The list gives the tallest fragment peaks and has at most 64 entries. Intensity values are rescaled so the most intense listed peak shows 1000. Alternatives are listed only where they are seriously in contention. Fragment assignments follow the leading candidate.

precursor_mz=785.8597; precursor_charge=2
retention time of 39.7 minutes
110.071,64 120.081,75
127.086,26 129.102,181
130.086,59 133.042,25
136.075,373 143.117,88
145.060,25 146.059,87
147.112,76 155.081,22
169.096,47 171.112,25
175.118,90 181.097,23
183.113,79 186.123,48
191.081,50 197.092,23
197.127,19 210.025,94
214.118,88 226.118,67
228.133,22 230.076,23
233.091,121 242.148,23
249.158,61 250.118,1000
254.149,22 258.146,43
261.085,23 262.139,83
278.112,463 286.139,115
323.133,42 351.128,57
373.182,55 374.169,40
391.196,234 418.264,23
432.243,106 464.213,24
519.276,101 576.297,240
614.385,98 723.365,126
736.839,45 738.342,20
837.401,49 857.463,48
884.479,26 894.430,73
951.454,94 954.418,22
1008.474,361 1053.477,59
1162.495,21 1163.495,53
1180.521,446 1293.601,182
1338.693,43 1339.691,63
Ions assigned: {"120.081": "Imm-F", "129.102": "y1-H2O", "130.086": "y1-NH3", "136.075": "Imm-Y", "143.117": "int(GL-CO)", "145.060": "int(GS)", "147.112": "y1", "171.112": "int(GL)", "230.076": "int(D(cam)G)", "250.118": "a2", "258.146": "int(SGL)", "261.085": "b2-NH3", "262.139": "y2", "278.112": "b2", "286.139": "int(ID(cam))", "373.182": "b3-H2O", "374.169": "b3-NH3", "391.196": "b3", "432.243": "y4", "519.276": "y5", "576.297": "y6", "723.365": "y7", "837.401": "y8", "894.430": "y9", "951.454": "y10", "1008.474": "y11", "1163.495": "y12-NH3", "1180.521": "y12", "1293.601": "y13"}
What it could be:
#1 NYID(cam)GGGNFGSGLDK	0.90
Chemical formula: C67H99N19O25 | Protein match: Transketolase (PTTT1_LOCUS46362, A0A8J9SVE5) | Location: 404-418

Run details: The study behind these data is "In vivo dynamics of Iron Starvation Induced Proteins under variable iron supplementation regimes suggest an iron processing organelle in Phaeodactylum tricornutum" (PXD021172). organism=Phaeodactylum tricornutum. The sample: material: cells. The enzyme used for digestion was trypsin. Mass spectrometer used: Q Exactive Plus.